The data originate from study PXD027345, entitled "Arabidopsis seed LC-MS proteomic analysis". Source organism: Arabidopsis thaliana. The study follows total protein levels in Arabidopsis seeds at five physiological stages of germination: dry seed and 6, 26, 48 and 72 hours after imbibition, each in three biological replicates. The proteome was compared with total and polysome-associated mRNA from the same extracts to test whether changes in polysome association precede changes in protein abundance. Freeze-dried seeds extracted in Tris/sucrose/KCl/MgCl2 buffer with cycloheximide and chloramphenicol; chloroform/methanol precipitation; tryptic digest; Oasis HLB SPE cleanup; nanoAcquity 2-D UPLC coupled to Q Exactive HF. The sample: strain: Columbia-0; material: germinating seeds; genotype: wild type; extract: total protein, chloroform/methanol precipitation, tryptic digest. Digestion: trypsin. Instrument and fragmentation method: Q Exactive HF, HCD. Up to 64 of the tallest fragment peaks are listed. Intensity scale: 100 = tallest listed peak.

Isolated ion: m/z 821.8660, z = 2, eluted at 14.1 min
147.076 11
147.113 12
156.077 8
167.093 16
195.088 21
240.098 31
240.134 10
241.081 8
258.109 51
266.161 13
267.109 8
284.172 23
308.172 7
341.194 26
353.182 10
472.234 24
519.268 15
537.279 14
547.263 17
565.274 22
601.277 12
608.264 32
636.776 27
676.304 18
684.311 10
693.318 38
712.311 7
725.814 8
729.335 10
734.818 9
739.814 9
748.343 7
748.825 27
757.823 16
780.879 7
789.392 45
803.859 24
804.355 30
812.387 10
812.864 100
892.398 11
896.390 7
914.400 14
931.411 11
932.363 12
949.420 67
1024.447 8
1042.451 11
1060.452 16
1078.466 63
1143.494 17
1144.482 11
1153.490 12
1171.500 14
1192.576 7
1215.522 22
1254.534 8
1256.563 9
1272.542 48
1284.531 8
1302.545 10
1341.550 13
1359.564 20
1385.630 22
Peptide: EQLGHEGYQEMGHK (prob. 99%)
PTMs: none | Calculated mass: 1641.7206 Da | Precursor mass error: -1.9 ppm
Identified fragments: 147.113 -> y1, 167.093 -> int. GH-CO, 195.088 -> int. GH, 240.098 -> b2-H2O, 241.081 -> b2-NH3, 258.109 -> b2, 266.161 -> y2-H2O, 267.109 -> int. HE, 284.172 -> y2, 308.172 -> int. LGH, 341.194 -> y3, 353.182 -> b3-H2O, 472.234 -> y4, 537.279 -> a5, 547.263 -> b5-H2O, 565.274 -> b5, 601.277 -> y5, 608.264 -> y10^2, 636.776 -> y11^2, 676.304 -> b6-H2O, 684.311 -> y12-H2O^2, 693.318 -> y12^2, 712.311 -> y6-NH3, 729.335 -> y6, 739.814 -> b13-H2O^2, 748.343 -> y13-H2O^2, 812.864 -> p-H2O^2, 892.398 -> y7, 896.390 -> b8-H2O, 914.400 -> b8, 931.411 -> y8-H2O, 949.420 -> y8, 1024.447 -> b9-H2O, 1042.451 -> b9, 1060.452 -> y9-H2O, 1078.466 -> y9, 1153.490 -> b10-H2O, 1171.500 -> b10, 1215.522 -> y10, 1254.534 -> y11-H2O, 1272.542 -> y11, 1284.531 -> b11-H2O, 1302.545 -> b11, 1341.550 -> b12-H2O, 1359.564 -> b12, 1385.630 -> y12